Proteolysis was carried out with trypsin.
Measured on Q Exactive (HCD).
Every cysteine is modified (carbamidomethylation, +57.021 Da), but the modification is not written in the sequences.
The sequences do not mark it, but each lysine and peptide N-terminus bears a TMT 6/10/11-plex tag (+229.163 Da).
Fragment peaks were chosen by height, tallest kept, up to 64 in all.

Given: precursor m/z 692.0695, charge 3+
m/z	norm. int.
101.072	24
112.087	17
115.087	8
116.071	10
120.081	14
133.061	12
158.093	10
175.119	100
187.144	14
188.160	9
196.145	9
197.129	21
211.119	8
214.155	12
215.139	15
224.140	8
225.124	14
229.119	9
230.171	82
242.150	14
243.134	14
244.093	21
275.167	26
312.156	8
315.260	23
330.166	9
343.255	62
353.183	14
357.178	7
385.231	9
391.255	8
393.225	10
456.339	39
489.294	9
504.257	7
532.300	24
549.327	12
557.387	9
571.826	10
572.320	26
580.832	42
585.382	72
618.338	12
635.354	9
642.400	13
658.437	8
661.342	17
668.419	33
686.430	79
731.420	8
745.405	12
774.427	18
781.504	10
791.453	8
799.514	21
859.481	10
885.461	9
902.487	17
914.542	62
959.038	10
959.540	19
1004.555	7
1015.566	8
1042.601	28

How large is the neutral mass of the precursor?
2073.187 Da [(m/z − 1.00728) × 3].

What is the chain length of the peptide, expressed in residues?
Residues: 15.

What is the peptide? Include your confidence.
LLETIDQLQLEFARR
Match probability: 99%

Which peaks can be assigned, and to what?
| m/z | ion |
|---|---|
| 101.07 | imm(Q) |
| 112.09 | imm(R-NH3) |
| 120.08 | imm(F) |
| 158.09 | y1-NH3 |
| 175.12 | y1 |
| 187.14 | int TI-CO |
| 197.13 | int TI-H2O |
| 214.16 | int QL-CO |
| 215.14 | int TI |
| 225.12 | int LE-H2O |
| 229.12 | int ID |
| 230.17 | intact tag |
| 242.15 | int QL |
| 243.13 | int LE |
| 244.09 | int DQ |
| 275.17 | y4++ |
| 312.16 | int TID-H2O |
| 315.26 | a1 |
| 330.17 | int TID |
| 343.26 | b1 |
| 357.18 | int IDQ |
| 385.23 | y3-NH3 |
| 456.34 | b2 |
| 504.26 | int EFAR |
| 532.30 | y4-NH3 |
| 549.33 | y4 |
| 557.39 | a3 |
| 571.83 | y9-H2O++ |
| 572.32 | y9-NH3++ |
| 580.83 | y9++ |
| 585.38 | b3 |
| 658.44 | a4 |
| 661.34 | y5-NH3 |
| 668.42 | b4-H2O |
| 686.43 | b4 |
| 745.41 | y12++ |
| 774.43 | y6-NH3 |
| 781.50 | b5-H2O |
| 791.45 | y6 |
| 799.51 | b5 |
| 902.49 | y7-NH3 |
| 914.54 | b6 |
| 1015.57 | y8-NH3 |
| 1042.60 | b7 |

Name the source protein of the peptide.
Alpha-actinin-3 (Actn3, O88990), residues 516 to 530.

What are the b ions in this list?
b1, b2, b3, b4, b5, b6 and b7.

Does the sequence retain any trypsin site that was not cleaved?
Cleavage was missed after R14, for a total of 1.

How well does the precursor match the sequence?
Error +3.9 ppm vs. calculated m/z 692.0668.